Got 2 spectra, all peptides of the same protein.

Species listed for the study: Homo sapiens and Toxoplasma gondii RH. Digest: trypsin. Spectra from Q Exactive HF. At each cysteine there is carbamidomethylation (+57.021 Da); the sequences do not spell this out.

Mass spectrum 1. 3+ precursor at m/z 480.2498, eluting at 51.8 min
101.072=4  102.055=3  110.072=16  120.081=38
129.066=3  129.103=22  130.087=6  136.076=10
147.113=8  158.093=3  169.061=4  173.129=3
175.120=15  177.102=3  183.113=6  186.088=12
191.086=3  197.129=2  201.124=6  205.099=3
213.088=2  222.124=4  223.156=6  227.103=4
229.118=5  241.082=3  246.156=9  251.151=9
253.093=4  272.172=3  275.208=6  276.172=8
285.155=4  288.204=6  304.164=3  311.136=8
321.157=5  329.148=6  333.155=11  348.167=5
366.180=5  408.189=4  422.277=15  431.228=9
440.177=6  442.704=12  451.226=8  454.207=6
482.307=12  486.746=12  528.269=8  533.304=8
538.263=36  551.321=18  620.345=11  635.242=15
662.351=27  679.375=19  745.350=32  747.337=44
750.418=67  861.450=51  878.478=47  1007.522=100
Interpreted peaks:
  101.072 imm(Q)
  102.055 imm(E)
  120.081 imm(F)
  129.103 y1-H2O+
  130.087 y1-NH3+
  147.113 y1+
  158.093 int. GQ-CO
  177.102 a2+
  186.088 int. GQ
  201.124 int. VE-CO
  205.099 b2+
  229.118 int. VE
  275.208 y2+
  276.172 int. FK
  285.155 int. GQV
  311.136 int. EQA-H2O
  329.148 int. EQA
  333.155 b3+
  422.277 y3+
  431.228 y7-NH3++
  533.304 y4-H2O+
  551.321 y4+
  662.351 y5-NH3+
  679.375 y5+
  750.418 y6+
  861.450 y7-NH3+
  878.478 y7+
  1007.522 y8+
Putative peptide: FGQVEQAQEFKK
Confidence: confident, 99%

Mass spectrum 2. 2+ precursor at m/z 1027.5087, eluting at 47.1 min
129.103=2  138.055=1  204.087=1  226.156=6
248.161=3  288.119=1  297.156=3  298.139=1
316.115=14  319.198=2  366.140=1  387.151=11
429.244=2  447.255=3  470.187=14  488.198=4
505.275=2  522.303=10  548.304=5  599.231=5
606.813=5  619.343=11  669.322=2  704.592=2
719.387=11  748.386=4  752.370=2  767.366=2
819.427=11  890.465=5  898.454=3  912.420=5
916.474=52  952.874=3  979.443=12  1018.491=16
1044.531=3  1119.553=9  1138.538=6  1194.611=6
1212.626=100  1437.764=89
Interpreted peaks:
  129.103 y1-H2O+
  226.156 int. PK
  248.161 y2+
  288.119 a3+
  297.156 int. PAQ
  298.139 int. PAE
  316.115 b3+
  319.198 y3+
  387.151 b4+
  429.244 y4-H2O+
  447.255 y4+
  470.187 b5-H2O+
  488.198 b5+
  522.303 int. PKPAQ
  548.304 y5+
  599.231 b6-H2O+
  606.813 y12++
  619.343 y6+
  719.387 y14++
  748.386 y7+
  819.427 y8+
  898.454 y9-H2O+
  916.474 y9+
  1018.491 p-H2O++
  1044.531 y10+
  1138.538 b11+
  1194.611 y12-H2O+
  1212.626 y12+
  1437.764 y14+
Putative peptide: [Acetyl]-SDAATEPKPAQPAEATQATK
Confidence: confident, 99%

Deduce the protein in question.
Putative ran binding family protein 1 (BN1205_014550, A0A0F7UTQ6, Toxoplasma gondii).

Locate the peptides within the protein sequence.
SDAATEPKPAQPAEATQATK (2-21), FGQVEQAQEFKK (160-171).

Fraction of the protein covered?
Sequence coverage: 32/212 residues, 15%.